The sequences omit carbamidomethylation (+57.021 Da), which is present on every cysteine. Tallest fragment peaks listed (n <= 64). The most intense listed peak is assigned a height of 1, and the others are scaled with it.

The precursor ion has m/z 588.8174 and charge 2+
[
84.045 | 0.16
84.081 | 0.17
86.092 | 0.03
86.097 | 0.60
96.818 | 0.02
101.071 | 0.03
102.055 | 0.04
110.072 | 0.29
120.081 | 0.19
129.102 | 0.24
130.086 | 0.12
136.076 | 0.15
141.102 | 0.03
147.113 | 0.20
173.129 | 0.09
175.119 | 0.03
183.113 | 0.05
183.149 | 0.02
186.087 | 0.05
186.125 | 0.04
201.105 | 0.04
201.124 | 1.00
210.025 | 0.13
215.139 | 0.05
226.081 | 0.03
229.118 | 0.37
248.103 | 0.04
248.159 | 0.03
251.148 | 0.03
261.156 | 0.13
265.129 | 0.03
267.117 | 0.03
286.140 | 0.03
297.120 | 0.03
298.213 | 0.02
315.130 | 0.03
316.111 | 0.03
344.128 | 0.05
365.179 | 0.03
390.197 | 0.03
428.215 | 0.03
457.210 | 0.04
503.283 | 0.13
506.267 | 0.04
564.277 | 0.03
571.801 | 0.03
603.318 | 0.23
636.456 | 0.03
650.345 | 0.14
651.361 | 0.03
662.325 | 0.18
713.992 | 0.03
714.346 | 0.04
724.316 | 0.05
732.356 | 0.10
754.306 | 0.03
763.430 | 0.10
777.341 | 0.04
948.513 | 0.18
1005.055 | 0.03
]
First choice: VEGQLFLENK, very strong
PTMs: none | Share of listed intensity explained: 65% | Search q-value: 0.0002 | Protein match: Trigger factor (tig, P56420) | Residues: 276-285 | Species: Helicobacter pylori | Measured neutral mass: 1175.620 Da | Order taken from the database: V1-E2
Interpreted peaks:
[
84.045 | 0.16 [immonium E-18]
84.081 | 0.17 [immonium K-17]
86.092 | 0.03 [none]
86.097 | 0.60 [immonium L/I]
96.818 | 0.02 [none]
101.071 | 0.03 [immonium Q]
102.055 | 0.04 [immonium E]
110.072 | 0.29 [none]
120.081 | 0.19 [immonium F]
129.102 | 0.24 [y1-18]
130.086 | 0.12 [y1-17]
136.076 | 0.15 [none]
141.102 | 0.03 [none]
147.113 | 0.20 [y1]
173.129 | 0.09 [none]
175.119 | 0.03 [none]
183.113 | 0.05 [none]
183.149 | 0.02 [none]
186.087 | 0.05 [GQ internal]
186.125 | 0.04 [none]
201.105 | 0.04 [none]
201.124 | 1.00 [a2]
210.025 | 0.13 [none]
215.139 | 0.05 [none]
226.081 | 0.03 [none]
229.118 | 0.37 [b2]
248.103 | 0.04 [none]
248.159 | 0.03 [none]
251.148 | 0.03 [none]
261.156 | 0.13 [y2]
265.129 | 0.03 [none]
267.117 | 0.03 [none]
286.140 | 0.03 [b3]
297.120 | 0.03 [EGQ-18 internal]
298.213 | 0.02 [none]
315.130 | 0.03 [EGQ internal]
316.111 | 0.03 [none]
344.128 | 0.05 [none]
365.179 | 0.03 [none]
390.197 | 0.03 [y3]
428.215 | 0.03 [EGQL internal]
457.210 | 0.04 [none]
503.283 | 0.13 [y4]
506.267 | 0.04 [none]
564.277 | 0.03 [none]
571.801 | 0.03 [none]
603.318 | 0.23 [none]
636.456 | 0.03 [none]
650.345 | 0.14 [y5]
651.361 | 0.03 [none]
662.325 | 0.18 [none]
713.992 | 0.03 [none]
714.346 | 0.04 [none]
724.316 | 0.05 [none]
732.356 | 0.10 [none]
754.306 | 0.03 [none]
763.430 | 0.10 [y6]
777.341 | 0.04 [none]
948.513 | 0.18 [y8]
1005.055 | 0.03 [none]
]

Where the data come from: Sample conditions: organism: Helicobacter pylori. Protein digestion was performed with trypsin.